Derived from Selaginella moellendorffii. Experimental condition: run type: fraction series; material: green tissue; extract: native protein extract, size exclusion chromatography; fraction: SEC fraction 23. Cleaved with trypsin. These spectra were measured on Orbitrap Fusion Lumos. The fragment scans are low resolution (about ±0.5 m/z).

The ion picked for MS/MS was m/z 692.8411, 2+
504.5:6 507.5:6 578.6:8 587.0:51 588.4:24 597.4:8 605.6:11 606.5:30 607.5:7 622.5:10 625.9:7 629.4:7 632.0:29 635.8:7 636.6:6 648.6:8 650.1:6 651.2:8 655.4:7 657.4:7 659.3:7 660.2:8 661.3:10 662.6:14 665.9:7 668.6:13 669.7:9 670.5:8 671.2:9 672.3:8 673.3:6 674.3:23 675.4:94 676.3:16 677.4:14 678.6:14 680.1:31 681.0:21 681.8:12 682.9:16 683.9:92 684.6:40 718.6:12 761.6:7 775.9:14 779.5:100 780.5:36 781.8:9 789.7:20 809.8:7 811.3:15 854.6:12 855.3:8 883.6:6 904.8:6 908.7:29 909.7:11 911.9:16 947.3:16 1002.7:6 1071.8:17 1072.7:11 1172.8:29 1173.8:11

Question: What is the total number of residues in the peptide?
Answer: Residue count: 11.

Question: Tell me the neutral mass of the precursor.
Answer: Using (m/z − 1.00728) × 2, the mass is 1383.668 Da.

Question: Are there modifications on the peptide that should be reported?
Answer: No, none to report.

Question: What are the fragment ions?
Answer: 779.5 y6, 908.7 y7 +E, 1071.8 y8 +Y, 1172.8 y9 +T, 587.0 y9++, 606.5 b5, 761.6 y6-H2O, 588.4 b5-H2O, 683.9 p-H2O++, 607.5 b5 M+1, 780.5 y6 M+1, 909.7 y7 M+1, 1072.7 y8 M+1, 1173.8 y9 M+1

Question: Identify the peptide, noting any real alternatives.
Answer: LVTYEPSQEYR (confidence 0.99)

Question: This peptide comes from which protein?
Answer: Uncharacterized protein (SELMODRAFT_406164, D8R1G9), residues 147 to 157 (shared; other genes: 4).

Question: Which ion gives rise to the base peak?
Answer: The signal at m/z 779.5 corresponds to y6, namely the last 6 residues (PSQEYR), charge 1+.

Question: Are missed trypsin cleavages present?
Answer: None were missed.

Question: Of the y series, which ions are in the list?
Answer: y6, y7, y8 and y9.